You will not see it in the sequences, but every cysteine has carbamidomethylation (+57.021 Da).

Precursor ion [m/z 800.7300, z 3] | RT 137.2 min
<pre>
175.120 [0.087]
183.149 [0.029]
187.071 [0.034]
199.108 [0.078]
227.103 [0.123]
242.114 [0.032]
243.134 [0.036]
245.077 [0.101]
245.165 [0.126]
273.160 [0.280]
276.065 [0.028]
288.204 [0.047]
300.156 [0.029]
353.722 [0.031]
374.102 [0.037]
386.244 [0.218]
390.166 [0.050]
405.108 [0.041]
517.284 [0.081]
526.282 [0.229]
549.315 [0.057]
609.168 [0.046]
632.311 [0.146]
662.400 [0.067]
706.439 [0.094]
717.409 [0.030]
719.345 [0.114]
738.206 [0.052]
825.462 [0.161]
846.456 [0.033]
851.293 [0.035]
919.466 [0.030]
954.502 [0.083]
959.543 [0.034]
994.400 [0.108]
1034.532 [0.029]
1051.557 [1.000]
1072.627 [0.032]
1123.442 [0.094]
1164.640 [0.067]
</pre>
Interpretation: [Delta:H(2)C(2)]-VFIMDSCDELIPEYLNFIR (90%)
Calculated monoisotopic mass: 2399.1541 Da
Error: +5.8 ppm
Share of listed intensity explained: 86%
Protein: Heat shock protein HSP 90-beta (HSP90AB1, P08238)
Measured neutral mass: 2399.168 Da
Marked peaks: y1 = 175.120 | int(PE-CO) = 199.108 | int(PE) = 227.103 | int(EL) = 243.134 | int(DE) = 245.077 | a2 = 245.165 | b2 = 273.160 | int(CD) = 276.065 | y2 = 288.204 | b3 = 386.244 | int(PEY) = 390.166 | int(CDE) = 405.108 | b4 = 517.284 | y8 2+ = 526.282 | y4 = 549.315 | b5 = 632.311 | y5 = 662.400 | b6 = 719.345 | y6 = 825.462 | y7 = 954.502 | b8 = 994.400 | y8-NH3 = 1034.532 | y8 = 1051.557 | b9 = 1123.442 | y9 = 1164.640

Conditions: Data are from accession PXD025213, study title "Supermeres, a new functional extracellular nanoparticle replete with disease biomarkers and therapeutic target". Sample origin: Homo sapiens. Peptides were generated by digestion with trypsin. Recorded with HCD fragmentation (instrument: Q Exactive Plus).